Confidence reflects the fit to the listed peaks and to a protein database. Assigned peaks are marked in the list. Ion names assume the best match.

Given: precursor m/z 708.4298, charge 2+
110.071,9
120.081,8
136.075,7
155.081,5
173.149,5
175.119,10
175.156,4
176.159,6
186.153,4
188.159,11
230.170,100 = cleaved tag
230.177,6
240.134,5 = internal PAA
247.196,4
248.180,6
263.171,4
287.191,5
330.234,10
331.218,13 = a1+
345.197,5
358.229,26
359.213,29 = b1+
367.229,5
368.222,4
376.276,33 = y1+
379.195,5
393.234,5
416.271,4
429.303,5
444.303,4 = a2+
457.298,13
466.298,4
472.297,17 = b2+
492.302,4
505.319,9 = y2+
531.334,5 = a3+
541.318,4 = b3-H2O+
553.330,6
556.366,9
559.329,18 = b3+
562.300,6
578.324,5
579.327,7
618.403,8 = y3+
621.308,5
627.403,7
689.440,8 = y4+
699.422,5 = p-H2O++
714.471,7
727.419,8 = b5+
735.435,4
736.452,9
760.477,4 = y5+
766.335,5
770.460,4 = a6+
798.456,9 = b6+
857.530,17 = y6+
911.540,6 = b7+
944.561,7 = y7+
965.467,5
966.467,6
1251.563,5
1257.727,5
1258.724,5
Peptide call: [TMT6plex]-ELSPAALEK[TMT6plex]
ID confidence: secure, 99%
Close rivals: nothing close
Modified residues: a TMT 6/10/11-plex tag on the N-terminus and a TMT 6/10/11-plex tag on K9
Chemical formula: C58[13C]8H112N12[15N]2O19
Theoretical neutral mass: 1414.8437 Da
Error: +0.9 ppm
Matched intensity: 53%
Bond coverage: 8 of 8

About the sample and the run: This sample is of Sus scrofa domesticus origin. The sample: material: lung tissue; tmt mix: control and hydrogen sulfide inhalation lung samples; fraction: fraction 4. The proteins underwent trypsin digestion. Instrument and fragmentation method: Orbitrap Fusion Lumos, HCD.